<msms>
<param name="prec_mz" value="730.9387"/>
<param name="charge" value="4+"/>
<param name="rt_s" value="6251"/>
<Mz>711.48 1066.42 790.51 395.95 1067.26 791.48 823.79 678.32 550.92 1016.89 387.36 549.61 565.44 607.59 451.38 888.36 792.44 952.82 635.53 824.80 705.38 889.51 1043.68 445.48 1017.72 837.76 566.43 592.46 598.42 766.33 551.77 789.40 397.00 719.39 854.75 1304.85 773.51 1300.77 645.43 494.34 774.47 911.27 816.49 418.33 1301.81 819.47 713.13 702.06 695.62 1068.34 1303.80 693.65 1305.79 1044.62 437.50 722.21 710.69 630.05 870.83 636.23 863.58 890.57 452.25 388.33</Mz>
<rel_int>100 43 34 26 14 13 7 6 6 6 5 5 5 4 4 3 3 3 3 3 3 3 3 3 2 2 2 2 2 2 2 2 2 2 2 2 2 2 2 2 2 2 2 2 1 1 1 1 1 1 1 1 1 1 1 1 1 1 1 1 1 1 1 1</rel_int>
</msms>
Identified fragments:
451.38 y1
565.44 y2
790.51 y4
395.95 y4^2
445.48 y5^2
550.92 b7^2
607.59 b8^2
823.79 b9^2
888.36 b10^2
952.82 b11^2
1016.89 b12^2
1066.42 b13^2
598.42 b8-H2O^2
452.25 y1 M+1
566.43 y2 M+1
791.48 y4 M+1
Putative peptide: (tmtpro)-DQLIVNLLK(tmtpro)EEQVPQNK(tmtpro)
Estimated confidence: confident
PTMs: a TMTpro tag on the N-terminus, a TMTpro tag on K9 and a TMTpro tag on K17; Formula: C112[13C]21H225N27[15N]6O38; Cleavages seen: 9 of 16; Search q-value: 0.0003; Precursor neutral mass: 2919.726 Da

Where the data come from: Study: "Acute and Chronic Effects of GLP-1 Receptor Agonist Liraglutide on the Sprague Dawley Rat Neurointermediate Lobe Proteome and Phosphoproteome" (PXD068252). The sample was prepared from Rattus norvegicus. Recorded for this sample: material: neurointermediate lobe of pituitary; strain: Sprague Dawley; fraction: 12. Digestion of the proteins employed trypsin. Which instrument and fragmentation? Orbitrap Fusion Lumos and CID. Fragment masses are of low resolution, good to about 0.5 m/z.